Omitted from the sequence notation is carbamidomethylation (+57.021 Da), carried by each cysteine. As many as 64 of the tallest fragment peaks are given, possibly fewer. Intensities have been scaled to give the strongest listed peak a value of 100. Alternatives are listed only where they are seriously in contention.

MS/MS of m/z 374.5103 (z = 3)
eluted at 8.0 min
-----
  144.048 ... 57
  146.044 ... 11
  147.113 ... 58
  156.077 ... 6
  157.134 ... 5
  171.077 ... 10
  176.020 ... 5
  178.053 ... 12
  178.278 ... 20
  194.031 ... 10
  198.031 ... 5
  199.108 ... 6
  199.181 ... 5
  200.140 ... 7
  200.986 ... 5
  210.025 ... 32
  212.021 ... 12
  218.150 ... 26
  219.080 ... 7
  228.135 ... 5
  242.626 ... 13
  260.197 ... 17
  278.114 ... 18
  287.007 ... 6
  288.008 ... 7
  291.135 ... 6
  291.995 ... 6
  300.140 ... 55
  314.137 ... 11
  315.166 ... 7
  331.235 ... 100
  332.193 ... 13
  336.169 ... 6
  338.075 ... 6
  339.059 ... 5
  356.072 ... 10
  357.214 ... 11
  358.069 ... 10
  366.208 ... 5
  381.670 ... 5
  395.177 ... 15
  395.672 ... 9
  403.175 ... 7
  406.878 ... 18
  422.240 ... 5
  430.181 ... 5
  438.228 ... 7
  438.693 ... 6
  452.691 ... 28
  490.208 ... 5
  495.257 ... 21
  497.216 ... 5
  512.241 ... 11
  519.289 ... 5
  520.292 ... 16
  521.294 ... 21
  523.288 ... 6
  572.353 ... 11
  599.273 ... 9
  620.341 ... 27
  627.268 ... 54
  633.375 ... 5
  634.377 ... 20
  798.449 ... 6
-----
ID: DMRSHYNAK
Probability correct: 0.99
Molecular formula: C46H72N16O15S; Precursor error: +0.6 ppm; Share of listed intensity explained: 30%; Bond coverage: 8 of 8; Precursor neutral mass: 1120.509 Da
Annotated peaks: y1 147.11; b5 627.27; b7++ 452.69; y2 218.15; y4 495.26; y3 332.19; b5++ 314.14; int MRSH 512.24; b6++ 395.67; a5 599.27; y3-NH3 315.17; a2 219.08; y2-H2O 200.14; b3 403.18; y7++ 438.23; y8+++ 336.17; b4 490.21

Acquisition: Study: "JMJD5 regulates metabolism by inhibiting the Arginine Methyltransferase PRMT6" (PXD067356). The study's record names Homo sapiens and Mus musculus. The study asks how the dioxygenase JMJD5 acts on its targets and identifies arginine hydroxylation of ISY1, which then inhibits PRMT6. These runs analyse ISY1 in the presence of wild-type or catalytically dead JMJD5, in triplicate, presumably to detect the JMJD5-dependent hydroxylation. Experimental condition: genotype: JMJD5 wild type. Digestion enzyme: trypsin. Data were collected with HCD fragmentation on Orbitrap Fusion Lumos.